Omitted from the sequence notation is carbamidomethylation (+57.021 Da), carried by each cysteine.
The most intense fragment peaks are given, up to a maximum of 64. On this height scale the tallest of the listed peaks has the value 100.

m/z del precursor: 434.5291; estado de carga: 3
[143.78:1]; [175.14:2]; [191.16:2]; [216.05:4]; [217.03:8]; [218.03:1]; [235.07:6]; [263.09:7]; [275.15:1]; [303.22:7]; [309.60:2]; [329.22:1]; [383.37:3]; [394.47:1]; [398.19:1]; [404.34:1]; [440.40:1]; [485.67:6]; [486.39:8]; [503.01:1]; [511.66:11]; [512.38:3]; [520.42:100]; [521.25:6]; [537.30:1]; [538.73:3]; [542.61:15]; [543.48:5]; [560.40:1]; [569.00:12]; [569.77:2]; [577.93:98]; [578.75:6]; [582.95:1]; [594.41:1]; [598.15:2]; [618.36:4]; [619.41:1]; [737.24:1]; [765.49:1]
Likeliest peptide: FDCNFWEKR (near certain, 99%)
Molecular formula: C59H80N16O16S
Explained intensity: 76%
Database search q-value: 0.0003
Organism: Saccharomyces cerevisiae
Ion assignments:
- y7++, 520.42
- y8++, 577.93
- y8-H2O++, 569.00
- y7-H2O++ or y7-NH3++, 511.66
- y3++, 217.03
- b2, 263.09
- y2, 303.22
- a2, 235.07
- y4, 618.36
- y5++, 383.37
- y4 iso1, 619.41

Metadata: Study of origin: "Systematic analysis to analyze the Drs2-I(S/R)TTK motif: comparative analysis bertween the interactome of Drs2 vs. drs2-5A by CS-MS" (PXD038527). The material is from Saccharomyces cerevisiae. Recorded for this sample: material: cells; treatment: DSSO crosslinking 2.5 mM; extract: GFP-Trap pull-down. The protease used was trypsin. The instrument was LTQ Orbitrap Velos, and the fragmentation method was CID. The fragment scans are low resolution (about ±0.5 m/z).